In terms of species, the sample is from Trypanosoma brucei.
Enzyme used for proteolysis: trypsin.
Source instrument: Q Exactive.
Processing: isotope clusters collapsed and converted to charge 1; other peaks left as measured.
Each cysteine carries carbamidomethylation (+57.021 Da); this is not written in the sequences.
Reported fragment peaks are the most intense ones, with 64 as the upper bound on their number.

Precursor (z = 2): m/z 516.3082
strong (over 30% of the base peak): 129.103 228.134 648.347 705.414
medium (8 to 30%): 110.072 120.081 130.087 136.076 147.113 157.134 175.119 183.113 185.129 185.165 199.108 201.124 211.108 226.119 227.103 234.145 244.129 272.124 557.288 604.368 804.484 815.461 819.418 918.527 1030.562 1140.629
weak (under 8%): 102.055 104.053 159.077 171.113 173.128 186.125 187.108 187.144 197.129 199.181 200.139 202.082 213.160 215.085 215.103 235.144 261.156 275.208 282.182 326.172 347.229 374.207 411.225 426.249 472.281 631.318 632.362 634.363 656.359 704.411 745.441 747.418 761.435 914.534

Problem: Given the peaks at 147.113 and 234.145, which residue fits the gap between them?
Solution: The residue matching the gap of 87.032 is serine (S), residue mass 87.032.

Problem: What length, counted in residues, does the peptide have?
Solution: Peptide length = 10 residues.

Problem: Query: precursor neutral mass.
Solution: Computed: 1030.602 Da. Method: (m/z − 1.00728) × 2.

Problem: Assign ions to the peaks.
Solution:
mz,ion
129.10,y1-H2O
130.09,y1-NH3
147.11,y1
200.14,a2
211.11,b2-NH3
228.13,b2
234.15,y2
347.23,y3
411.23,b4-NH3
604.37,y6
705.41,y7
804.48,y8
918.53,y9

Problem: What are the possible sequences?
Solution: {"LNVTGSLLSK": 0.99}

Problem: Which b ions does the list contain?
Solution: b2.

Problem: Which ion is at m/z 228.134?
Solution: m/z: 228.134 | Ion: b2 | Description: the first 2 residues (LN), charge 1+